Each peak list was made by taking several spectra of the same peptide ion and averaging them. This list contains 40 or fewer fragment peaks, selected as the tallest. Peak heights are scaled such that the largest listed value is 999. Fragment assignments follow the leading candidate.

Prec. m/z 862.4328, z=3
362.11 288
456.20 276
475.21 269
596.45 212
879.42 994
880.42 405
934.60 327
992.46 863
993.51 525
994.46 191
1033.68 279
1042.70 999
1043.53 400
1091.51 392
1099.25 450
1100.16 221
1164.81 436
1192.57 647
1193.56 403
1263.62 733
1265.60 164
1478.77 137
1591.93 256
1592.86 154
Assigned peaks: y4 at 475.21, y8 at 879.42, y9 at 992.46, y10 at 1091.51, y11 at 1192.57, y12 at 1263.62, y15 at 1591.93, y17++ at 934.60, y19++ at 1042.70, y20++ at 1099.25, y21++ at 1164.81, y19-H2O++ at 1033.68, y11++ or b10-H2O++ at 596.45, y8 13C at 880.42, y9 13C at 993.51, y11 13C at 1193.56, y15 13C at 1592.86
First choice: EQMIDTYLNTLATVLGSMEEAKK
Posterior probability: 99%
Could also be: none in contention
Mods: none | Elemental formula: C111H185N27O39S2 | Calculated mass: 2584.2764 Da

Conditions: Sample: Zea mays. Precursor fragmentation: HCD. Fragment masses are of low resolution, good to about 0.5 m/z.